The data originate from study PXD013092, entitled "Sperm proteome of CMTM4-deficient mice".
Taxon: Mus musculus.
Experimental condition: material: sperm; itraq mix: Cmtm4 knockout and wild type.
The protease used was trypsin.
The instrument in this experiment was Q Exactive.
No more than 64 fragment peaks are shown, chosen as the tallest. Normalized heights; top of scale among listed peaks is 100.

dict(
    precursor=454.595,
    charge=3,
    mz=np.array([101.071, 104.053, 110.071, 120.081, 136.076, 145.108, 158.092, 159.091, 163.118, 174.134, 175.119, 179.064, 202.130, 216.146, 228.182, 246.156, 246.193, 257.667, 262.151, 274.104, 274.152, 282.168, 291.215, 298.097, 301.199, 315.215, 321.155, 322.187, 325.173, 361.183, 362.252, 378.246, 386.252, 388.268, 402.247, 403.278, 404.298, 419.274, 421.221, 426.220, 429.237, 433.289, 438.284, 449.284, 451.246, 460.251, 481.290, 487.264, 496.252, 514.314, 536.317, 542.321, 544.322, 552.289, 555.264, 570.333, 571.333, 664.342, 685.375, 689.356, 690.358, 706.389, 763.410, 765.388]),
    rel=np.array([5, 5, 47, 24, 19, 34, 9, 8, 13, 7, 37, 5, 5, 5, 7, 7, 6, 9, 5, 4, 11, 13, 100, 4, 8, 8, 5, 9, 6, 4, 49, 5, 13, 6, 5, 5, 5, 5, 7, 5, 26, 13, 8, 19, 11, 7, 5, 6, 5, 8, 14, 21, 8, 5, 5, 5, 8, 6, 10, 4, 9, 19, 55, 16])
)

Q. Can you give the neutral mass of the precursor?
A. 1360.763 Da, from (m/z − 1.00728) × 3.

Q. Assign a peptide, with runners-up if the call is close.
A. [iTRAQ4plex]-HFLLGNSSAK[iTRAQ4plex]
Conf.: high

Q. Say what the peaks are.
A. 291.215 [y1], 362.252 [y2], 449.284 [y3], 536.317 [y4], 282.168 [b1], 429.237 [b2], 542.321 [b3], 690.358 [y6-NH3], 110.071 [immonium H], 120.081 [immonium F], 145.108 [whole tag]

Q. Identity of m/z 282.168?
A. m/z 282.168 is assigned as b1, that is, the first residue (H), charge 1+.

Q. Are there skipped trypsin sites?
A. There are none.

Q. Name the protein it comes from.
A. Synaptogyrin-4 (Syngr4, Q9Z1L2), residues 135 to 144.

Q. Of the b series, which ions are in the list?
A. b1, b2 and b3.